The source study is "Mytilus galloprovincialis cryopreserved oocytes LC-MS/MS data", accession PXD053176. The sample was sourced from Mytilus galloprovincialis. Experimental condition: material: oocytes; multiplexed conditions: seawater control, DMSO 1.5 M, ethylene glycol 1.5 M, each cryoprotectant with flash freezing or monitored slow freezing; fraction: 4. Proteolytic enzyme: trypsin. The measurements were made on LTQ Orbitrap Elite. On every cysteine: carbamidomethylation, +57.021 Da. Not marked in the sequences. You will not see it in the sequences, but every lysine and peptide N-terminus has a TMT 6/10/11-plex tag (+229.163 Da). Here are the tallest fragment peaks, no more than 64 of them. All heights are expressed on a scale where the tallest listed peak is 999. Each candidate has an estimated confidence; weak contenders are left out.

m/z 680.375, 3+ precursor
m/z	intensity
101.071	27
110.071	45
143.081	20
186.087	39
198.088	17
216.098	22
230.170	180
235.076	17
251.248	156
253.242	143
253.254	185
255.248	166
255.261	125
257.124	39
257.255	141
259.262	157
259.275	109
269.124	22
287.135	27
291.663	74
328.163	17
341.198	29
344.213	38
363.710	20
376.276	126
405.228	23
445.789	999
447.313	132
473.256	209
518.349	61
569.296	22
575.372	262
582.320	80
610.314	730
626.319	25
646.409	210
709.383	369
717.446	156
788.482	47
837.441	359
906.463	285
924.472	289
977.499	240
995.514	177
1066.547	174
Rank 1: NEHVQSAAANAAAGAAK
Posterior probability: 99%
Chemical formula: C80[13C]8H145N25[15N]2O28 | Calculated monoisotopic mass: 2038.0961 Da | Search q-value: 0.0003 | Source protein: Secretory carrier-associated membrane protein (MGAL_10B060579, A0A8B6C9U9) | Organism: Mytilus galloprovincialis | Measured neutral mass: 2038.103 Da | Residues the ladder does not order: none
Ion assignments: 376.276 is y1 +K; 447.313 is y2 +A; 518.349 is y3 +A; 575.372 is y4 +G; 646.409 is y5 +A; 717.446 is y6 +A; 788.482 is y7 +A; 344.213 is b1 +N; 473.256 is b2 +E; 610.314 is b3 +H; 709.383 is b4 +V; 837.441 is b5 +Q; 924.472 is b6 +S; 995.514 is b7 +A; 1066.547 is b8 +A; 569.296 is b9 2+ +A; 626.319 is b10 2+ +N; 906.463 is b6-H2O; 977.499 is b7-H2O; 582.320 is a3; 143.081 is internal AA; 186.087 is internal AN; 198.088 is internal QS-H2O; 216.098 is internal QS; 257.124 is internal AAN; 269.124 is internal QSA-H2O; 287.135 is internal QSA; 328.163 is internal AAAN; 101.071 is Q immonium; 110.071 is H immonium; 230.170 is tag ion